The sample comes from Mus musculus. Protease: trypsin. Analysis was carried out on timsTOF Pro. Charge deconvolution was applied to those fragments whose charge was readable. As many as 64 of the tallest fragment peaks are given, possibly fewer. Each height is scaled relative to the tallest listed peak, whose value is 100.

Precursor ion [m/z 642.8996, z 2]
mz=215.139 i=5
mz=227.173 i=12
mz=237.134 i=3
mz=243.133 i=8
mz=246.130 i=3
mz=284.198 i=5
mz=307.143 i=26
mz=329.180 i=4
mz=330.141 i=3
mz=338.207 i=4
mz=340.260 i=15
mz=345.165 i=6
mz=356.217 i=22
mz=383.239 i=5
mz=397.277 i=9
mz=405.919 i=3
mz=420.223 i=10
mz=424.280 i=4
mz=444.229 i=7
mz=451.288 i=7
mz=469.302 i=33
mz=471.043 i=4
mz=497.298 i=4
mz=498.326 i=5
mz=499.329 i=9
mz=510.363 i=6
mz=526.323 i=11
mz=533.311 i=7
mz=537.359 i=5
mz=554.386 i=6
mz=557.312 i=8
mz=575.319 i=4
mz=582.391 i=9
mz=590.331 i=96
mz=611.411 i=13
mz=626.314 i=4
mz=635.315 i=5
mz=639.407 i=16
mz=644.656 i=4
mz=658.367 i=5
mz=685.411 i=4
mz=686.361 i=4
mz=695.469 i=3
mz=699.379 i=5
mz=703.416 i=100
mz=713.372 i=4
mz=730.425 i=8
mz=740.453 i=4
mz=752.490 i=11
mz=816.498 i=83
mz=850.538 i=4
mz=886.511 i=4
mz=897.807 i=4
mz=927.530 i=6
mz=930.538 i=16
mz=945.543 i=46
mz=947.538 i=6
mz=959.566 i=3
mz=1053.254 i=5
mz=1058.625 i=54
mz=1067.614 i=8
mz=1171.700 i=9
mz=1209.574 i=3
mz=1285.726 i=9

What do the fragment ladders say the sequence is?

Precursor record: m/z 642.8996 | charge 2+ | neutral mass 1283.785 Da.

y ions in order from the C-terminus, measured from water plus a proton (19.018):
y2 307.143: +288.125 = a gap that fits C(+57.02) + K (order open)
y3 420.223: +113.080 = L/I
y4 533.311: +113.088 = L/I
y5 590.331: +57.020 = G
y6 703.416: +113.085 = L/I
y7 816.498: +113.082 = L/I
y8 945.543: +129.045 = E
y9 1058.625: +113.082 = L/I
y10 1171.700: +113.075 = L/I
Intact peptide (MH+) less the final y ion: 113.09 = L/I

b ladder from the N-terminus, baseline proton = 1.007:
b2 227.173: +226.166 = a mass that would fit L/I + L/I
b3 340.260: +113.087 = L/I
b4 469.302: +129.042 = E
b5 582.391: +113.089 = L/I
b6 695.469: +113.078 = L/I
b7 752.490: +57.021 = G

Partial sequence: LLLELLGLL[288.125]. Each L may be isoleucine.

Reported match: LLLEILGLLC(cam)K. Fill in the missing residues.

The gap of 288.125 is C(cam)K, calculated 288.126.
Peptide mass: 1283.789 Da (calculated).

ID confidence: 0.99
Marked peaks:
- 215.139: internal-LE-CO
- 227.173: b2
- 243.133: internal-LE
- 284.198: internal-ILG
- 307.143: y2
- 338.207: internal-LLE-H2O
- 340.260: b3
- 356.217: internal-LLE
- 397.277: internal-ILGL
- 420.223: y3
- 444.229: internal-GLLC(cam)
- 451.288: b4-H2O
- 469.302: b4
- 533.311: y4
- 554.386: a5
- 582.391: b5
- 590.331: y5
- 695.469: b6
- 703.416: y6
- 752.490: b7
- 816.498: y7
- 927.530: y8-H2O
- 945.543: y8
- 1058.625: y9
- 1171.700: y10